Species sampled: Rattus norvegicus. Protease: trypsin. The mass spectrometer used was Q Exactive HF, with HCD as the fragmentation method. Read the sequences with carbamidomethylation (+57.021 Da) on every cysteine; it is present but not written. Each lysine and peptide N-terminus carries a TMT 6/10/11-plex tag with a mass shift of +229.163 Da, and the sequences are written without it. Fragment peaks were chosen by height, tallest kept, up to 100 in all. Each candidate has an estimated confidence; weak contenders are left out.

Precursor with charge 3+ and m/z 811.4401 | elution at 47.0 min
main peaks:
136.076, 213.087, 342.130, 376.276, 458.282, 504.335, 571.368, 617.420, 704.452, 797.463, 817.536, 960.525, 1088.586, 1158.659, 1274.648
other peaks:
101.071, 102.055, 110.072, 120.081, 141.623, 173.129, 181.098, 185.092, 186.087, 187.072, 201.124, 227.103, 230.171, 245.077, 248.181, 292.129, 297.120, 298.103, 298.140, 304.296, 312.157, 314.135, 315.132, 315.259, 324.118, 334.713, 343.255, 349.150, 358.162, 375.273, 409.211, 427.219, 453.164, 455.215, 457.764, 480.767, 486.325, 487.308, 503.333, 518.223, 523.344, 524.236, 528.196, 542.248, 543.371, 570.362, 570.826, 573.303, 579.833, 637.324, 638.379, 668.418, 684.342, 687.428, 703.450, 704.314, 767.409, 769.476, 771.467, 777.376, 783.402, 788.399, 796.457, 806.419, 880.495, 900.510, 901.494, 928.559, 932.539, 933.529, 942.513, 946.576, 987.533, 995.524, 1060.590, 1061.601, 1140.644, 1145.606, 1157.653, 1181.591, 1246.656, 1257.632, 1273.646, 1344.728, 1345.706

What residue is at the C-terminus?
K (lysine).

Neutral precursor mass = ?
2431.298 Da, from (m/z − 1.00728) × 3.

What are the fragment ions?
101.071 immonium Q
102.055 immonium E
136.076 immonium Y
173.129 internal IS-CO
185.092 internal PD-CO
186.087 internal QG
187.072 internal GE
201.124 internal IS
213.087 internal PD
227.103 internal PE
230.171 cleaved tag
245.077 internal DE
292.129 internal YQ
297.120 internal QGE-H2O
315.132 internal QGE
315.259 a_1
324.118 internal EPD-H2O
342.130 internal EPD
343.255 b_1
349.150 internal YQG
358.162 internal DEI
376.276 y_1
455.215 internal DLPE
458.282 b_2
486.325 y_2-H2O
487.308 y_2-NH3
504.335 y_2
518.223 internal PEYQ
542.248 internal PDEIS
543.371 a_3
570.826 y_8-H2O++
571.368 b_3
579.833 y_8++
617.420 y_3
668.418 b_4
687.428 y_4-NH3
704.452 y_4
797.463 b_5
817.536 y_5
942.513 b_6-H2O
946.576 y_6
960.525 b_6
1060.590 a_7
1061.601 y_7
1088.586 b_7
1140.644 y_8-H2O
1145.606 b_8
1158.659 y_8
1246.656 a_9
1257.632 b_9-NH3
1274.648 b_9
1344.728 y_10

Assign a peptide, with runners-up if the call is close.
#1 IDLPEYQGEPDEISIQK, 0.99
Another precursor seems to contribute: IEWLESHQDADIEDFK, 3+, precursor 811.75. Ions: y_2 523.344, b_4 771.467, y_5 880.495, b_5 900.510, b_6 987.533, y_6 995.524, y_8 1181.591